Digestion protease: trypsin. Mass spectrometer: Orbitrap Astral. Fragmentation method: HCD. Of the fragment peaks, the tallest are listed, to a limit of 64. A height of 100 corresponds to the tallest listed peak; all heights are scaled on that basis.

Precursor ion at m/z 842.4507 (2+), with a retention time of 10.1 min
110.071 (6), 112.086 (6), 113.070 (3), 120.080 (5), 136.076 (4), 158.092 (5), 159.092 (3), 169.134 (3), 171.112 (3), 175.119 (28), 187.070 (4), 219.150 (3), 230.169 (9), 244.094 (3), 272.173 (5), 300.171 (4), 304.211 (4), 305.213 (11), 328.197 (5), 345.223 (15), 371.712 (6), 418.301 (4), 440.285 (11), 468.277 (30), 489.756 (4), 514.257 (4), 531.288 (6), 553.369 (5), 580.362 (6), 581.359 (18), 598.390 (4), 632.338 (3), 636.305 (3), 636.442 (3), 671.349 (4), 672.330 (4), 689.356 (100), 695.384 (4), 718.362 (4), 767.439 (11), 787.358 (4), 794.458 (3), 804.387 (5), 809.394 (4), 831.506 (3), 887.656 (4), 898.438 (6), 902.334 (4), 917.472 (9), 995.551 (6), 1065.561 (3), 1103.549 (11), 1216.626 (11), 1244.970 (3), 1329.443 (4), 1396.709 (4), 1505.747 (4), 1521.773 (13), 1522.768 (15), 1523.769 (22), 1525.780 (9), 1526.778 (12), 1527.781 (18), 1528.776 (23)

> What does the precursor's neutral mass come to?
The calculation (m/z − 1.00728) × 2 returns 1682.887 Da.

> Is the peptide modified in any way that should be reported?
Affirmative: a TMTpro tag on the N-terminus.

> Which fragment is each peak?
689.36 -> y7, 468.28 -> b1, 175.12 -> y1, 581.36 -> b2, 345.22 -> y3, 1103.55 -> y10, 1216.63 -> y11, 440.29 -> a1, 305.21 -> intact tag, 767.44 -> b3, 917.47 -> y9, 112.09 -> immonium R-NH3, 531.29 -> y5, 995.55 -> b5, 804.39 -> y8, 328.20 -> y3-NH3, 158.09 -> y1-NH3, 553.37 -> a2, 187.07 -> int. GE, 671.35 -> y7-H2O, 672.33 -> y7-NH3, 787.36 -> y8-NH3, 1396.71 -> b10, 300.17 -> int. IW, 514.26 -> y5-NH3, 136.08 -> immonium Y, 171.11 -> int. GL, 244.09 -> int. GEG, 632.34 -> y6, 159.09 -> immonium W

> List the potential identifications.
[TMTpro]-YIWIDGTGEGLR
Certainty: high
Could also be: none

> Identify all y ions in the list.
y1, y3, y5, y6, y7, y8, y9, y10 and y11.

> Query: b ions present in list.
b1, b2, b3, b5 and b10.

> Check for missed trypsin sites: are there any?
Zero missed sites.